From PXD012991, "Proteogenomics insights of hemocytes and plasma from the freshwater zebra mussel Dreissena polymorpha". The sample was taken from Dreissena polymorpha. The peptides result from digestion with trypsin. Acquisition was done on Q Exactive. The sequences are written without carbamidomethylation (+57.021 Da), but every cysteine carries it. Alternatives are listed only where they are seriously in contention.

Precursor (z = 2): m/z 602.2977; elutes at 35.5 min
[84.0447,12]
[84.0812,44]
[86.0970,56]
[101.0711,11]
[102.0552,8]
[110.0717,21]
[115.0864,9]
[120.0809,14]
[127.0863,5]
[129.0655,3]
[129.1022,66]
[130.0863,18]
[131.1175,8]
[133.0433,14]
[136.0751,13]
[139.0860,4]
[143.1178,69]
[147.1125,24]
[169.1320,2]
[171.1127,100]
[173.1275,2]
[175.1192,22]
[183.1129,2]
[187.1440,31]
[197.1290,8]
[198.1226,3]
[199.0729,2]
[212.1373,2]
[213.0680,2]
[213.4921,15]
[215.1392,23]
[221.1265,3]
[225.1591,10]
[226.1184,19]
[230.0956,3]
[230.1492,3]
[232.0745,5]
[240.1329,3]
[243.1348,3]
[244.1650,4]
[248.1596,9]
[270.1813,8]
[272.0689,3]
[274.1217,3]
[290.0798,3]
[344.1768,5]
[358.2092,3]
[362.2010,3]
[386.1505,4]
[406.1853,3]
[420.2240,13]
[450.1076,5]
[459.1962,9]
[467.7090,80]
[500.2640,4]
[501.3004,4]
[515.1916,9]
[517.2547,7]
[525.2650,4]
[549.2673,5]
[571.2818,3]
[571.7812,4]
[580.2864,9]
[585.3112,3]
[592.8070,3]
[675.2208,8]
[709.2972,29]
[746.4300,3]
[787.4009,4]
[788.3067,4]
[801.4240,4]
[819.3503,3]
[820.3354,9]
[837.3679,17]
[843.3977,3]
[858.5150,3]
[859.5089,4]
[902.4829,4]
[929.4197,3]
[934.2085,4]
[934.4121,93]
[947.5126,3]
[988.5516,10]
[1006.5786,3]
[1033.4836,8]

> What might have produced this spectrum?
AVVPQCECLK
Confidence: 0.99

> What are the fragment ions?
b2 at 171.1127, y7 at 934.4121, y7(2+) at 467.7090, a2 at 143.1178, y1-H2O at 129.1022, immonium L/I at 86.0970, immonium K-NH3 at 84.0812, y5 at 709.2972, y1 at 147.1125, PQ internal at 226.1184, y1-NH3 at 130.0863, y6 at 837.3679, immonium C(cam) at 133.0433, y3 at 420.2240, immonium E-H2O at 84.0447, immonium Q at 101.0711, y6-NH3 at 820.3354, y7-NH3(2+) at 459.1962, PQCE internal at 515.1916, immonium E at 102.0552, b3 at 270.1813, PQCEC internal at 675.2208, y8 at 1033.4836, VP internal at 197.1290, y4 at 549.2673, CEC internal at 450.1076, PQCECL internal at 788.3067, PQC internal at 386.1505, PQ-CO internal at 198.1226, CL internal at 274.1217, y6-H2O at 819.3503, CE internal at 290.0798, CE-H2O internal at 272.0689, VP-CO internal at 169.1320